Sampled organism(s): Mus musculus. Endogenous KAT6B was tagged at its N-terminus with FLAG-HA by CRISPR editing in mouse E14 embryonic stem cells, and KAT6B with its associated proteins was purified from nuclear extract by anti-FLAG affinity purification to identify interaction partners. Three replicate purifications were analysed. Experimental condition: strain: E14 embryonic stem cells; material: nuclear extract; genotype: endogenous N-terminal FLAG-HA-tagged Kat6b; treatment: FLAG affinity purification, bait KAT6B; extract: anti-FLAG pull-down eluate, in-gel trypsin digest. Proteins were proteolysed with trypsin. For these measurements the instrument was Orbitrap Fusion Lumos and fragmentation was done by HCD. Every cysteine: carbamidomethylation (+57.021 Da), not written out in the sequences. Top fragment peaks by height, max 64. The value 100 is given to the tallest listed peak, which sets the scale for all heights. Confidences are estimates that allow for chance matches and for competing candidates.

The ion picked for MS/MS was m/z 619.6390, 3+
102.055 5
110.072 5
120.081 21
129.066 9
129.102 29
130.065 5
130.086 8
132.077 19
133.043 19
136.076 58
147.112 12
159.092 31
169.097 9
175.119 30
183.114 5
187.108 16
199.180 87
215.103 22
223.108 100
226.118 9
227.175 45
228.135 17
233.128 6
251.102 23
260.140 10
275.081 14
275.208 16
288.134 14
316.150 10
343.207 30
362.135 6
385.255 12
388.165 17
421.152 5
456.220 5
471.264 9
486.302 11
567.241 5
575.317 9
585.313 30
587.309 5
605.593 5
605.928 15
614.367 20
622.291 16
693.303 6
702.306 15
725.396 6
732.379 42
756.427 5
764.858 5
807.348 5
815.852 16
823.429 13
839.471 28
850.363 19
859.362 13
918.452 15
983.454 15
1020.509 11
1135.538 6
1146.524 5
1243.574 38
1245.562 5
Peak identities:
m/z 147.11: y_1 +K
m/z 275.21: y_2 +K
m/z 575.32: y_5 +NAD
m/z 823.43: y_7 +TF
m/z 983.45: y_8 +C
m/z 1146.52: y_9 +Y
m/z 1243.57: y_10 +P
m/z 622.29: y_10^2+
m/z 702.31: y_11^2+ +C
m/z 227.18: b_2 +IL
m/z 129.10: y_1-H2O
m/z 130.09: y_1-NH3
m/z 187.11: y_3-NH3^2+
m/z 693.30: y_11-H2O^2+
m/z 199.18: a_2
m/z 388.17: internal LNC
m/z 421.15: internal CPY
m/z 120.08: imm. F
m/z 133.04: imm. C(cam)
m/z 136.08: imm. Y
Best candidate: ILLNCPYCTFNADKK
How sure: confident
Alternatives: none close
Elemental formula: C82H129N21O24S2 | Calculated mass: 1855.8961 Da | Mass error: -0.5 ppm | Intensity explained: 40% | Bond coverage: 9 of 14 | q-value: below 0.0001 | Observed mass: 1855.895 Da | Order taken from the database: L3-N4, T9-F10, N11-D13